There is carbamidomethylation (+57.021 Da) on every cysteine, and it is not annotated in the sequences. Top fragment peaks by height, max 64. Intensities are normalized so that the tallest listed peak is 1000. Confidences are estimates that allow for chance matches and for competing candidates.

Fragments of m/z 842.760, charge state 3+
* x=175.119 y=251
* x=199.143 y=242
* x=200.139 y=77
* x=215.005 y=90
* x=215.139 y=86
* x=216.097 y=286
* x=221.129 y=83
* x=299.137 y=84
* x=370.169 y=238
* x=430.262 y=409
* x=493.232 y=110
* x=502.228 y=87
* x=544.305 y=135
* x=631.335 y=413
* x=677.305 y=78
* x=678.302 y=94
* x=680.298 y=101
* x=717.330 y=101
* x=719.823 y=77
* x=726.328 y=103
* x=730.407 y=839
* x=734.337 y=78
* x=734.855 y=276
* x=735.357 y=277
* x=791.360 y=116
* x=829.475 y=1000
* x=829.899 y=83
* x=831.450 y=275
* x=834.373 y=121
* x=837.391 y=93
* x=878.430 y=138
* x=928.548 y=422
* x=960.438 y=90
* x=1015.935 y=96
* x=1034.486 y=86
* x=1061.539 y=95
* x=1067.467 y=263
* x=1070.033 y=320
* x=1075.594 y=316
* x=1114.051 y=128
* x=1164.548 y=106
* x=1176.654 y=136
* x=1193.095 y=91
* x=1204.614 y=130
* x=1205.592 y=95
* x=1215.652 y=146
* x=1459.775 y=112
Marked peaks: 199.143 = VV internal, 216.097 = SGA internal, 370.169 = b5-H2O+, 430.262 = y4+, 544.305 = y5+, 631.335 = y6+, 717.330 = b15-H2O++, 726.328 = b15++, 730.407 = y7+, 829.475 = y8+, 837.391 = b10+, 928.548 = y9+, 1061.539 = y20-NH3++, 1067.467 = b12+, 1070.033 = y20++, 1075.594 = y10+, 1176.654 = y11+, 1459.775 = y13+
Best hit: AAGTSPSGAHTEPWTFVVVSNPSVK, probability 99%
Share of listed intensity explained: 61%; Bonds covered: 11 of 24; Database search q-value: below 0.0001; Species: Nasonia vitripennis

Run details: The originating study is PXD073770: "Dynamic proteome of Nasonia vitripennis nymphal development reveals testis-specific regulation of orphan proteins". The sample derives from Nasonia vitripennis. The protein sample was treated with trypsin for digestion. The measurements were made on Q Exactive HF.